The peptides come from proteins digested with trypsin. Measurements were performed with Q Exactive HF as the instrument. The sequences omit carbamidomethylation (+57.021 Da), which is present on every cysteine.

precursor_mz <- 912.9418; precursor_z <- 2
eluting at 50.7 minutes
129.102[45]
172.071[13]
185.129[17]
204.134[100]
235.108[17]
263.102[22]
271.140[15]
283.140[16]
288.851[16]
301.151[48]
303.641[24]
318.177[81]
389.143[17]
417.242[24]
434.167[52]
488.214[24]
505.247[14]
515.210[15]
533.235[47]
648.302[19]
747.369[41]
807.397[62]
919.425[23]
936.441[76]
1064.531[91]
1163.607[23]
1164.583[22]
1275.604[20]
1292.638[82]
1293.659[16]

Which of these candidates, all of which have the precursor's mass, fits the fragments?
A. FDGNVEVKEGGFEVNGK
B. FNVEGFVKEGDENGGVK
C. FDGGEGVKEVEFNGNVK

Answer: A
Ion matches (b and y): 11 for A, 0 for B and 5 for C.

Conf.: 99%
Explained peaks: 204.134 -> y2, 1064.531 -> y10, 1292.638 -> y12, 318.177 -> y3, 936.441 -> y9, 807.397 -> y8, 434.167 -> b4, 301.151 -> y3-NH3, 533.235 -> b5, 129.102 -> y1-H2O, 417.242 -> y4, 1163.607 -> y11, 263.102 -> b2, 235.108 -> a2, 271.140 -> int(GNV), 172.071 -> int(GN)